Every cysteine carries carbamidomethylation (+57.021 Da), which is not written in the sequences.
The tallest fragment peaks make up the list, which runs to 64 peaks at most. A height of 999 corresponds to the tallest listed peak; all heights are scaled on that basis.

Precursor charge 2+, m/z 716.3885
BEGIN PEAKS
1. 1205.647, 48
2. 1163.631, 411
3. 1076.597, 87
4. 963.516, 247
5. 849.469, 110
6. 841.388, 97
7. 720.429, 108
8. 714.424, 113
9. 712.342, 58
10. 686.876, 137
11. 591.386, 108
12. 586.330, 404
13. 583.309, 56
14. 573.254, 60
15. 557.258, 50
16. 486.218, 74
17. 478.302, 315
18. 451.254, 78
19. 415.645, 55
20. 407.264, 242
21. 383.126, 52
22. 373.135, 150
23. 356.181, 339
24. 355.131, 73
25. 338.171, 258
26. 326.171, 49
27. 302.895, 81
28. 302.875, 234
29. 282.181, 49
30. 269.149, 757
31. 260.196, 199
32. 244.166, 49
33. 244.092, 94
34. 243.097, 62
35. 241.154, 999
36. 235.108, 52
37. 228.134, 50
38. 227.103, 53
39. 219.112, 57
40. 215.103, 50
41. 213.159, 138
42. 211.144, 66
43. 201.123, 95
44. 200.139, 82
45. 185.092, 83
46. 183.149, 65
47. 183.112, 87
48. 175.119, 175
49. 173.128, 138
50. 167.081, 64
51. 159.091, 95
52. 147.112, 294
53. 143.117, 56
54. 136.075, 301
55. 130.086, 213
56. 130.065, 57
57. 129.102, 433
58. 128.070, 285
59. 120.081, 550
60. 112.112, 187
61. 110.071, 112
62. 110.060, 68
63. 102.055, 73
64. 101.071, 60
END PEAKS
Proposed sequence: (+26)-IESLNEEIAFLK 0.80
Observed mass: 1430.762 Da
Annotation: 102.055: imm(E) | 112.112: a1 | 120.081: imm(F) | 129.102: y1-H2O | 130.086: y1-NH3 | 147.112: y1 | 173.128: internal SL-CO | 183.112: internal SL-H2O | 200.139: internal LN-CO | 201.123: internal SL | 219.112: internal AF | 228.134: internal LN | 241.154: a2 | 244.092: internal NE | 260.196: y2 | 269.149: b2 | 338.171: b3-H2O | 356.181: b3 | 373.135: internal NEE | 407.264: y3 | 451.254: b4-H2O | 478.302: y4 | 486.218: internal LNEE | 583.309: b5 | 591.386: y5 | 720.429: y6 | 841.388: b7 | 849.469: y7 | 963.516: y8 | 1076.597: y9 | 1163.631: y10

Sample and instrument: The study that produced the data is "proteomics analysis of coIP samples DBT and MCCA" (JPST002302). Species sampled: Mus musculus. The sample: genotype: wild type; treatment: IgG control pull-down. Peptides were produced with trypsin as the protease. Instrument and fragmentation method: Q Exactive, HCD.